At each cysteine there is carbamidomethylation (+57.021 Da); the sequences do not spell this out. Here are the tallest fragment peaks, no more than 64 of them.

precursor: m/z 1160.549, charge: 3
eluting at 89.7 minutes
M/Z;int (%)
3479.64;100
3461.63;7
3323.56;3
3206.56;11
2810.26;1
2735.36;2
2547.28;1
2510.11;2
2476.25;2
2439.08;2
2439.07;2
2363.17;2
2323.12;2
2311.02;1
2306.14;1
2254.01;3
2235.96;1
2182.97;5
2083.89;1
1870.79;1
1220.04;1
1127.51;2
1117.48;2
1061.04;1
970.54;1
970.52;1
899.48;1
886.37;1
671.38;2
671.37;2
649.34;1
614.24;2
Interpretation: no peptide assigned
Neutral mass: 3478.625 Da

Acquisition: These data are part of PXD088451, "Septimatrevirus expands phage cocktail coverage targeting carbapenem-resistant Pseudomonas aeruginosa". Proteolysis was carried out with trypsin. Instrument | timsTOF HT.